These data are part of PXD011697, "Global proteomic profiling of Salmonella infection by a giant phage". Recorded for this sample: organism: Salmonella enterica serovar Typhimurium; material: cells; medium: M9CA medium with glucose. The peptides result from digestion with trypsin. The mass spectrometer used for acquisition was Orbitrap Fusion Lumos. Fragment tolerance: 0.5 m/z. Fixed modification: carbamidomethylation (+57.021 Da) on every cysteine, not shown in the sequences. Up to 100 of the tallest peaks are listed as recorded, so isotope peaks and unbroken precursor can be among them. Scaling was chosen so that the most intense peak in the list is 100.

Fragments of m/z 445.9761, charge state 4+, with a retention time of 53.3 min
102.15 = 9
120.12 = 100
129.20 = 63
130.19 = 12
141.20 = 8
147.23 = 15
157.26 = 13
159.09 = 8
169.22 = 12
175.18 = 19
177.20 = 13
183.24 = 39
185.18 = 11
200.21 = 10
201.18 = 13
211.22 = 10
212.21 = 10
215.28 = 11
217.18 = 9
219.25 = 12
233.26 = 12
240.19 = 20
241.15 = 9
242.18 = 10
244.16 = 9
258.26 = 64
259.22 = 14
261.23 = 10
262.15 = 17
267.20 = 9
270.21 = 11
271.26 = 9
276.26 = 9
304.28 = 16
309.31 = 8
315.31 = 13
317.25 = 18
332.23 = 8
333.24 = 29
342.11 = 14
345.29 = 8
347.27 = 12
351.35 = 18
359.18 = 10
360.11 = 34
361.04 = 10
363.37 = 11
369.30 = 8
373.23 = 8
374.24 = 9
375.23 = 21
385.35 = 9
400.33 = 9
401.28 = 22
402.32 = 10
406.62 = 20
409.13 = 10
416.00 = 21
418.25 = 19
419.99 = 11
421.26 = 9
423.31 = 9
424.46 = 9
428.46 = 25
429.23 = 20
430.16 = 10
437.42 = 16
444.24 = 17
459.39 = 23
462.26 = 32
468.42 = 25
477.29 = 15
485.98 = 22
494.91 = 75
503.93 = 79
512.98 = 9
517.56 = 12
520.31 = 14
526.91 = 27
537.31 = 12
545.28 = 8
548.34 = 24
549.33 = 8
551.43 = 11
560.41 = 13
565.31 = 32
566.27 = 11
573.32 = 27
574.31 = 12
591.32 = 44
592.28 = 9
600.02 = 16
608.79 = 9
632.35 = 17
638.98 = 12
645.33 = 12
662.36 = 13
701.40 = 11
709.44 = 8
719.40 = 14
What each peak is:
  175.18 y1 +R
  333.24 y3 +GT
  462.26 y4 +E
  591.32 y5 +E
  719.40 y6 +K
  468.42 y8²⁺ +SE
  503.93 y9²⁺ +A
  560.41 y10²⁺ +I
  304.28 b3 +VGF
  565.31 b5 +FN
  662.36 b6 +P
  573.32 y5-H2O
  645.33 b6-NH3
  129.20 a2
  276.26 y2 or a3
  120.12 Imm-F
  566.27 b5 13C
  592.28 y5 13C
Putative peptide: VGFFNPIASEKEEGTR
ID confidence: 99%
Mods: none; Chemical formula: C79H121N21O26; Monoisotopic mass: 1779.8792 Da; Intensity explained: 31%; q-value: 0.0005; Measured neutral mass: 1779.875 Da